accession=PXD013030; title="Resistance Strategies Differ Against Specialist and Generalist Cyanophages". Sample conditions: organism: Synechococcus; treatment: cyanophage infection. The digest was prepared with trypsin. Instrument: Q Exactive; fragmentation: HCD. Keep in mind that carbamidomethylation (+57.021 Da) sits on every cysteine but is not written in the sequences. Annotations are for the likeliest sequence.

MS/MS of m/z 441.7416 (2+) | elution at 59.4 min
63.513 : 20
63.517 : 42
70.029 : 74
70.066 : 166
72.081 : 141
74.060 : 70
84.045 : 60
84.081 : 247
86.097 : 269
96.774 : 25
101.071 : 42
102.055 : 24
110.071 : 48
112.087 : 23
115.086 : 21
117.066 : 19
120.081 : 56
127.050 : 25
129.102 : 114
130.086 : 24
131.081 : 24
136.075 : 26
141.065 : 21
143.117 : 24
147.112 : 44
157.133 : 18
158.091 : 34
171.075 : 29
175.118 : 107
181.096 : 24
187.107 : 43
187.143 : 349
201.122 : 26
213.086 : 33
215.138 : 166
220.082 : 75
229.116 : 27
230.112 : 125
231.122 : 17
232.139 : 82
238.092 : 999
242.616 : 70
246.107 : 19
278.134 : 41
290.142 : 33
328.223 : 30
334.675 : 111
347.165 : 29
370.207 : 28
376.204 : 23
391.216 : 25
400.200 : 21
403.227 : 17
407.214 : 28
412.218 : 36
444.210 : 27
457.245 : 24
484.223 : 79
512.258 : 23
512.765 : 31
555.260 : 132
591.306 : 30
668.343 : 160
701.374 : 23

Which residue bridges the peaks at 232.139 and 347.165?
The gap comes to 115.026. The residue that fits is aspartate (D), residue mass 115.027.

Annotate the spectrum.
175.12 y1 +R | 232.14 y2 +G | 347.17 y3 +D | 484.22 y4 +H | 242.62 y4^2 | 555.26 y5 +A | 278.13 y5^2 | 668.34 y6 +L | 334.68 y6^2 | 391.22 y7^2 +L | 215.14 b2 +TL | 328.22 b3 +L | 158.09 y1-NH3 | 74.06 a1 | 187.14 a2 | 86.10 L/I immonium | 110.07 H immonium | 112.09 R-NH3 immonium

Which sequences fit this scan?
TLLAHDGR, probability 99%